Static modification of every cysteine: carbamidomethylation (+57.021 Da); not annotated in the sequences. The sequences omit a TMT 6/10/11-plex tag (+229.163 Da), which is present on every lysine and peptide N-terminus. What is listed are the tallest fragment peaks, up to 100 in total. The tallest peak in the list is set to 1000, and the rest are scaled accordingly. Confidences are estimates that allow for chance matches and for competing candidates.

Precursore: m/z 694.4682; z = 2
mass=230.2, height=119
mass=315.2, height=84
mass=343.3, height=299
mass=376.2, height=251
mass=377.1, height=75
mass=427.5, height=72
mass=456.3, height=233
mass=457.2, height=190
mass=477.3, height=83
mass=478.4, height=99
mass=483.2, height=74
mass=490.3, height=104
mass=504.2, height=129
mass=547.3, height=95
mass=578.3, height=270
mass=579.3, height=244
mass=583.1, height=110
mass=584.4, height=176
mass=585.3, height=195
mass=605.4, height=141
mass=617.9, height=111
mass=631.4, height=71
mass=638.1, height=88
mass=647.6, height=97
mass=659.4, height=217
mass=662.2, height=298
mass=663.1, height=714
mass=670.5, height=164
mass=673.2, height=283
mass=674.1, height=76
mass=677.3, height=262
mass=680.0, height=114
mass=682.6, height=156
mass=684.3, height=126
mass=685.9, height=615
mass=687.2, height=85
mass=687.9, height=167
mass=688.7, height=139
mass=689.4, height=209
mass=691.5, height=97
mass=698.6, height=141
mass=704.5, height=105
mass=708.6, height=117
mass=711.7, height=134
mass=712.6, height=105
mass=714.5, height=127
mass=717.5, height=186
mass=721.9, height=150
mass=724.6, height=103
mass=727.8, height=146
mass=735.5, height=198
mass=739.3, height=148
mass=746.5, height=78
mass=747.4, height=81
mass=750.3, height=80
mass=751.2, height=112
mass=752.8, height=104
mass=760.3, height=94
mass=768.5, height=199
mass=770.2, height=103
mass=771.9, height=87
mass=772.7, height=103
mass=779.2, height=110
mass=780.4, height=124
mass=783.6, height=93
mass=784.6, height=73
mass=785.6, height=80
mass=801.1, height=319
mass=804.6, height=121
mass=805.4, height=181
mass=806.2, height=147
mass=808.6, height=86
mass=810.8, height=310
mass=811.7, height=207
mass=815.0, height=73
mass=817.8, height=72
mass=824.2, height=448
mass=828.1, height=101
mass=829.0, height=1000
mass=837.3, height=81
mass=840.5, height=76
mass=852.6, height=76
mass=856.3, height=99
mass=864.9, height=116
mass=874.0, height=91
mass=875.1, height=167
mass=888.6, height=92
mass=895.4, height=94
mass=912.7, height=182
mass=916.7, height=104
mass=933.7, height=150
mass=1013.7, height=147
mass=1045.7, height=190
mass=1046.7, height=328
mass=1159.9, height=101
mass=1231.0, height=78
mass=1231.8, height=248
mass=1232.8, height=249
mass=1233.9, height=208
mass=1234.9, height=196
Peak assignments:
mz,ion
376.2,y1
477.3,y2
578.3,y3
691.5,y4
804.6,y5
1045.7,y7
343.3,b1
456.3,b2
584.4,b3
810.8,b5
315.2,a1
685.9,precursor-H2O 2+
377.1,y1 isotope
811.7,b5 isotope
Peptide call: LLQLLTTK - 90%
Elemental formula: C59[13C]8H120N12[15N]2O16
Calculated mass: 1386.9216 Da
Share of listed intensity explained: 18%
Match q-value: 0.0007
From protein: Nuclear receptor coactivator 2 (NCOA2, Q15596)
Order taken from the database: none

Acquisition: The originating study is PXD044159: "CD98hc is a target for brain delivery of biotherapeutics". The analysed material came from Homo sapiens. The enzyme used for digestion was trypsin. Instrument: Orbitrap Fusion (fragmentation by CID). The fragment scans are low resolution (about ±0.5 m/z).